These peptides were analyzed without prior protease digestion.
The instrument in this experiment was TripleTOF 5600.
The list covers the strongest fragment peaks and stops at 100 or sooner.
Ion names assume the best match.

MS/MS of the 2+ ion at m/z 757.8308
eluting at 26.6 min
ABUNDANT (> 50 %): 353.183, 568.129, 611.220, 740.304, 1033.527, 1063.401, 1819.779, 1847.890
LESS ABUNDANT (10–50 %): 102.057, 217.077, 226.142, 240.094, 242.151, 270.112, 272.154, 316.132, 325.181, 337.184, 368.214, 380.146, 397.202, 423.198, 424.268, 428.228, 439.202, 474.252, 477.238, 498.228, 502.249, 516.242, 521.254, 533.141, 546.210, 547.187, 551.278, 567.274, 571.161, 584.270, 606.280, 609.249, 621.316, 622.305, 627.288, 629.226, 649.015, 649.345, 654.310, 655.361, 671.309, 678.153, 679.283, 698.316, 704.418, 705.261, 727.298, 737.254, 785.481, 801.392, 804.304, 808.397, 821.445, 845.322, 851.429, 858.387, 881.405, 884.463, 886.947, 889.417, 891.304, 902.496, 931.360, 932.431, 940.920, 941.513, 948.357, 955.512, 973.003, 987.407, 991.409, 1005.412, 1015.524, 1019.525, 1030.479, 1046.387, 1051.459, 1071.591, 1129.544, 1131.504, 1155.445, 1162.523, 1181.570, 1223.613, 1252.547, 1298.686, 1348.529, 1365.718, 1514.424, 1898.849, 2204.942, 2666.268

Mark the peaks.
270.112  y2
845.322  y7
948.357  y8
1063.401  y9
240.094  b2
353.183  b3
567.274  b5
1131.504  b10
629.226  y5-NH3
931.360  y8-NH3
1046.387  y9-NH3
325.181  a3

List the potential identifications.
[Gln->pyro-Glu]-QQLVDCAQDFNNH
Probability correct: 0.90
Competing matches: none

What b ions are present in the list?
b2, b3, b5 and b10.